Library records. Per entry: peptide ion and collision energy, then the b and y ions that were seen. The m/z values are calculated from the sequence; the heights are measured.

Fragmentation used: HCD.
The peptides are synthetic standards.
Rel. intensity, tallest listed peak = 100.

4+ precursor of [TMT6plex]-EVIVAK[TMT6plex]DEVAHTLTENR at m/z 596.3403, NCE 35
<peaks>
175.119=12% "y1"
289.162=27% "y2"
359.213=11% "b1"
418.204=6% "y3"
435.725=13% "y7^2"
458.281=19% "b2"
471.244=3% "y8^2"
519.252=31% "y4"
520.778=2% "y9^2"
549.868=9% "b6^2"
550.659=7% "b11^3"
571.365=29% "b3"
584.342=11% "b12^3"
607.381=51% "b7^2"
622.036=1% "b13^3"
632.336=48% "y5"
670.434=13% "b4"
671.903=94% "b8^2"
675.383=2% "y16^3"
698.733=1% "b15^3"
721.437=70% "b9^2"
733.384=75% "y6"
736.747=6% "b16^3"
741.471=5% "b5"
756.956=100% "b10^2"
821.442=1% "y12^2"
825.485=3% "b11^2"
856.960=3% "y13^2"
870.443=20% "y7"
906.494=3% "y14^2"
941.480=11% "y8"
963.036=1% "y15^2"
1040.548=2% "y9"
1169.591=1% "y10"
</peaks>

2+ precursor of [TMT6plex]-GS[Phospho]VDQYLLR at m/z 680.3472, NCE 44
<peaks>
175.119=100% "y1"
287.192=24% "b1"
288.203=13% "y2"
401.287=8% "y3"
454.190=3% "b2"
564.350=7% "y4"
668.285=7% "b4"
692.409=44% "y5"
796.344=7% "b5"
807.436=5% "y6"
906.504=3% "y7"
959.407=2% "b6"
</peaks>

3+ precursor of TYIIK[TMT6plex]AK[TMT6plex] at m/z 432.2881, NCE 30
<peaks>
265.118=25% "b2"
376.276=19% "y1"
378.202=4% "b3"
402.789=48% "y3^2"
447.313=26% "y2"
459.331=73% "y4^2"
515.873=100% "y5^2"
597.405=5% "y6^2"
</peaks>

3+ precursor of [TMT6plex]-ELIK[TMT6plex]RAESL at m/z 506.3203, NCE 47
<peaks>
132.102=38% "y1"
219.134=31% "y2"
359.213=100% "b1"
466.790=4% "y6^2"
471.823=48% "b4^2"
472.297=99% "b2"
523.332=15% "y7^2"
575.315=8% "y5"
579.874=11% "y8^2"
585.381=29% "b3"
932.573=2% "y6"
1045.657=2% "y7"
</peaks>

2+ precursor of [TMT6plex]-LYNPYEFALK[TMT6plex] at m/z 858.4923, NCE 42
<peaks>
343.254=100% "b1"
376.276=55% "y1"
489.360=24% "y2"
506.318=38% "b2"
560.397=18% "y3"
620.361=40% "b3"
707.465=11% "y4"
717.413=4% "b4"
836.508=5% "y5"
880.477=3% "b5"
999.571=2% "y6"
1009.519=5% "b6"
1096.624=4% "y7"
1156.588=2% "b7"
</peaks>

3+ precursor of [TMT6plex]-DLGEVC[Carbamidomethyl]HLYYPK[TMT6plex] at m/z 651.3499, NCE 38
<peaks>
345.197=4% "b1"
376.276=22% "y1"
458.281=3% "b2"
473.328=100% "y2"
515.303=4% "b3"
520.755=35% "b7^2"
525.303=1% "y6^2"
577.297=15% "b8^2"
636.392=24% "y3"
644.345=35% "b4"
658.829=3% "b9^2"
740.361=1% "b10^2"
743.414=33% "b5"
799.455=26% "y4"
903.444=52% "b6"
912.539=9% "y5"
1040.503=4% "b7"
</peaks>

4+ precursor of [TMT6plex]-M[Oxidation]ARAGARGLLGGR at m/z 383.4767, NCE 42
<peaks>
175.119=65% "y1"
201.627=2% "y4^2"
232.140=9% "y2"
289.162=100% "y3"
361.888=3% "y11^3"
364.730=5% "y7^2"
377.206=7% "b1"
385.567=45% "y12^3"
400.248=11% "y8^2"
402.246=77% "y4"
428.759=36% "y9^2"
464.278=54% "y10^2"
515.330=13% "y5"
572.352=41% "y6"
577.847=3% "y12^2"
</peaks>

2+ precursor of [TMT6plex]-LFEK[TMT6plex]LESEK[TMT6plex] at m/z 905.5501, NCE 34
<peaks>
343.254=91% "b1"
376.276=100% "y1"
488.815=4% "b4^2"
490.323=40% "b2"
505.318=24% "y2"
545.357=7% "b5^2"
592.350=88% "y3"
596.371=63% "y6^2"
609.879=22% "b6^2"
619.365=37% "b3"
653.395=4% "b7^2"
660.892=19% "y7^2"
717.916=20% "b8^2"
721.393=42% "y4"
734.427=73% "y8^2"
834.477=45% "y5"
976.623=42% "b4"
1089.707=24% "b5"
1191.735=27% "y6"
1218.750=37% "b6"
1305.782=4% "b7"
1320.777=13% "y7"
1434.824=23% "b8"
1467.846=24% "y8"
</peaks>

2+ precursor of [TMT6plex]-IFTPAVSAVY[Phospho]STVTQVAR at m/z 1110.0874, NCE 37
<peaks>
175.119=35% "y1"
246.156=14% "y2"
343.254=100% "b1"
345.224=9% "y3"
473.283=11% "y4"
490.323=86% "b2"
574.331=15% "y5"
591.370=80% "b3"
673.399=7% "y6"
688.423=1% "b4"
759.460=23% "b5"
774.447=5% "y7"
814.906=2% "y15^2"
858.529=17% "b6"
861.479=8% "y8"
945.561=9% "b7"
1016.598=9% "b8"
1104.509=7% "y9"
1115.666=7% "b9"
1203.577=6% "y10"
1274.614=8% "y11"
1358.696=1% "b10"
1361.646=18% "y12"
1460.714=5% "y13"
1531.752=10% "y14"
1628.804=28% "y15"
1729.852=6% "y16"
1876.920=6% "y17"
</peaks>

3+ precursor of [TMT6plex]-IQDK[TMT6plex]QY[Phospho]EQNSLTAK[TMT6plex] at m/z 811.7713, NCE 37
<peaks>
343.254=57% "b1"
376.276=86% "y1"
447.313=64% "y2"
471.313=26% "b2"
472.302=28% "b4^2"
536.332=38% "b5^2"
548.361=99% "y3"
586.340=100% "b3"
657.847=19% "b6^2"
661.445=42% "y4"
722.368=33% "b7^2"
748.477=42% "y5"
786.397=33% "b8^2"
843.419=32% "b9^2"
862.520=33% "y6"
886.935=19% "b10^2"
924.487=35% "y11^2"
982.001=11% "y12^2"
990.578=21% "y7"
1071.656=8% "b5"
1119.621=12% "y8"
1362.650=6% "y9"
</peaks>

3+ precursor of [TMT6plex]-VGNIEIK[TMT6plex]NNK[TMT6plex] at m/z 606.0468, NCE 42
<peaks>
329.239=53% "b1"
376.276=100% "y1"
386.260=28% "b2"
481.313=17% "y4^2"
490.319=30% "y2"
500.303=67% "b3"
537.855=25% "y5^2"
602.377=14% "y6^2"
604.362=51% "y3"
606.889=15% "b7^2"
613.387=32% "b4"
658.919=7% "y7^2"
663.911=14% "b8^2"
715.940=7% "y8^2"
720.932=9% "b9^2"
742.430=62% "b5"
744.451=41% "y9^2"
855.514=25% "b6"
961.620=12% "y4"
1074.703=6% "y5"
1203.746=7% "y6"
</peaks>

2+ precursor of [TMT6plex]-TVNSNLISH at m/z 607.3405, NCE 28
<peaks>
156.077=64% "y1"
243.109=79% "y2"
331.218=3% "b1"
356.193=10% "y3"
469.277=2% "y4"
544.329=5% "b3"
631.361=6% "b4"
745.404=53% "b5"
858.488=92% "b6"
883.463=2% "y8"
971.572=100% "b7"
1058.604=64% "b8"
</peaks>

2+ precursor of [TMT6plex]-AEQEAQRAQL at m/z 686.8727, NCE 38
<peaks>
260.160=8% "y2"
301.207=42% "b1"
331.198=4% "y3"
430.250=50% "b2"
487.299=8% "y4"
521.778=65% "b7^2"
557.296=19% "b8^2"
558.308=35% "b3"
615.357=8% "y5"
621.325=50% "b9^2"
686.394=100% "y6"
758.388=54% "b5"
815.437=12% "y7"
886.447=27% "b6"
943.496=31% "y8"
1072.538=27% "y9"
</peaks>

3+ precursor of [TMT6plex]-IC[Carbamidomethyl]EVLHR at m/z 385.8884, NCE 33
<peaks>
156.593=12% "y2^2"
175.119=59% "y1"
213.135=10% "y3^2"
262.669=2% "y4^2"
312.178=64% "y2"
343.254=59% "b1"
425.262=100% "y3"
503.285=58% "b2"
524.330=21% "y4"
632.328=57% "b3"
653.373=4% "y5"
731.396=9% "b4"
813.404=1% "y6"
</peaks>